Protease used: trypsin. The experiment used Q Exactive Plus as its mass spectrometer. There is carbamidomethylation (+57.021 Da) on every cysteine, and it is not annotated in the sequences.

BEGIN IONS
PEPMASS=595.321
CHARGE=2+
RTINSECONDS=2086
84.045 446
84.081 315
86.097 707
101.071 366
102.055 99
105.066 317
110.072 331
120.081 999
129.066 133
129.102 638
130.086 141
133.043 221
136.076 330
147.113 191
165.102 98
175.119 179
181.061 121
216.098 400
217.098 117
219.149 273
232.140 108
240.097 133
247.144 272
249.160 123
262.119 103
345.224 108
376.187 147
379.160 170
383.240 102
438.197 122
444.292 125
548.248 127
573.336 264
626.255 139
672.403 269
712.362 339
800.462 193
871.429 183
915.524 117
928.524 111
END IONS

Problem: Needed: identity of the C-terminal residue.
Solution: R = arginine.

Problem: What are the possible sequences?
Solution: FNQQVEVLGR
Match confidence: almost certain, 99%

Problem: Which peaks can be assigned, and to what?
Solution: 84.05 immonium E-H2O | 86.10 immonium L/I | 101.07 immonium Q | 102.06 immonium E | 120.08 immonium F | 175.12 y1 | 232.14 y2 | 262.12 b2 | 345.22 y3 | 444.29 y4 | 573.34 y5 | 672.40 y6 | 800.46 y7 | 928.52 y8

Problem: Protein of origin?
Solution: Zona pellucida binding protein (ZPBP, A0AC11BD33), residues 269 to 278.

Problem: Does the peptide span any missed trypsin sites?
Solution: None present.

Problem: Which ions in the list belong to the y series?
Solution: y1, y2, y3, y4, y5, y6, y7 and y8.

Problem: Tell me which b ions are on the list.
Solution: b2.